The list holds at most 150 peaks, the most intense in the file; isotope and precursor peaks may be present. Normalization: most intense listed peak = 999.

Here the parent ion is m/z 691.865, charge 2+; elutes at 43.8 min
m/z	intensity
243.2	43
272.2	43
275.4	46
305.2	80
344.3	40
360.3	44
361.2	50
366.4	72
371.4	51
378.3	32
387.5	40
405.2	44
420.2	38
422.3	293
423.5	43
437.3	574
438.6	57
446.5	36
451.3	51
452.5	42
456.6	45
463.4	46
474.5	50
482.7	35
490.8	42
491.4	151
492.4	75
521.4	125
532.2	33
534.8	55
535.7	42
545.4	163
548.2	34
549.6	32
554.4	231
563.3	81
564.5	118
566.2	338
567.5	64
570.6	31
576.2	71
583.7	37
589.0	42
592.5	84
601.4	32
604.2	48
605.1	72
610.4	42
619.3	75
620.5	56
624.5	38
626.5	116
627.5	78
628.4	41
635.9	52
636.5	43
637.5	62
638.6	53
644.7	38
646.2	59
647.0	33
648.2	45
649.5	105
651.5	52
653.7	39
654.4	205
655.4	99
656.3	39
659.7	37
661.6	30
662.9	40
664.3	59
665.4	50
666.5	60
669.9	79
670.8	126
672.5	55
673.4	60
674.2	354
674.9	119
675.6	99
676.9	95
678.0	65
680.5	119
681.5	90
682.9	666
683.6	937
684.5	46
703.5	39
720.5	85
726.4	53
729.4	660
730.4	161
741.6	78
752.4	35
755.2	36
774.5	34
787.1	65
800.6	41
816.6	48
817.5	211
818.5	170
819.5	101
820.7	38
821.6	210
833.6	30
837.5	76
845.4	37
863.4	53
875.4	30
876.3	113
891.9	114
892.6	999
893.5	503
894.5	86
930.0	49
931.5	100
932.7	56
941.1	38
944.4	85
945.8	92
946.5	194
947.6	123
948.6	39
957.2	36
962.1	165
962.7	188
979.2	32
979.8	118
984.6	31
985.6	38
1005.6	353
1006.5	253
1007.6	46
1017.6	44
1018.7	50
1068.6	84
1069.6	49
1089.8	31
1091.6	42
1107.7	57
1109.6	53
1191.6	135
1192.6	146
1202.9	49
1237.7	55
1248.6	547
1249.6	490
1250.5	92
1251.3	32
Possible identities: {"K(+6.02)GWLYYEAGQR(+6.02)": "99%"}
Mods: a heavy SILAC label on K1 and a heavy SILAC label on R11 | Elemental formula: C52[13C]12H91N17O17 | Calculated mass: 1381.7181 Da | Bond coverage: 8 of 10 | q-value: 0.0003 | Precursor neutral mass: 1381.715 Da
Peak identities: b(3)-H2O (360.3); b(3)-NH3 (361.2); b(3) (378.3); y(4)-NH3 (420.2); y(4) (437.3); a(4) (463.4); b(4) (491.4); y(5) (566.2); a(5) (626.5); b(5)-NH3 (637.5); b(5) (654.4); b(5) iso1 (655.4); prec-H2O++ (682.9); y(6) (729.4); y(6) iso1 (730.4); b(6) (817.5); y(7)-NH3 (875.4); y(7) (892.6); y(7) iso1 (893.5); b(7) (946.5); b(7) iso1 (947.6); y(8) (1005.6); y(8) iso1 (1006.5); b(8) (1017.6); y(9) (1191.6); y(10) (1248.6); y(10) iso1 (1249.6)

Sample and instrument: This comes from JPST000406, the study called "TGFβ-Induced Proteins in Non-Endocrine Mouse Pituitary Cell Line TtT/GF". The origin of the sample is Mus musculus. Experimental condition: strain: TtT/GF; material: cultured cells; silac mix: vehicle (light) and SB431542 TGFβ receptor I inhibitor (heavy); fraction: fraction 16. The proteins were cleaved with trypsin. Spectra were acquired on LTQ Orbitrap. Fragment masses are of low resolution, good to about 0.5 m/z.